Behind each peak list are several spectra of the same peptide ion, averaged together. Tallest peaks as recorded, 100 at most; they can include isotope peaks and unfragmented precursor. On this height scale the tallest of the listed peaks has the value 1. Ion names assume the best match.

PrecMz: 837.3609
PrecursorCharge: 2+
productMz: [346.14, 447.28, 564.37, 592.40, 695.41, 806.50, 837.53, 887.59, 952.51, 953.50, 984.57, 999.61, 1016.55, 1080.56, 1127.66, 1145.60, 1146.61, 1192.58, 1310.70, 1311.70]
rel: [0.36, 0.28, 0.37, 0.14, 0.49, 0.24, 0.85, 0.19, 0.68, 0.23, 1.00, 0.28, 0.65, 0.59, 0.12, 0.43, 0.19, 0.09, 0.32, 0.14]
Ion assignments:
564.37,y4
695.41,y5 +M
952.51,y7 +EQ
1080.56,y8 +Q
1310.70,y10 +TE
806.50,y6-NH3
1192.58,y9-NH3
346.14,b3-H2O
447.28,b4-H2O
953.50,y7 13C
1311.70,y10 13C
Matches:
1. FSETEQEQMM(+15.99)ELR (0.75)
2. FSETEQEQM(+15.99)MELR (0.15)
Too few site-determining ions to place the modification firmly.

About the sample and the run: The biological material was derived from Zea mays. Precursors were fragmented using HCD. MS2 resolution: low (0.5 m/z tolerance).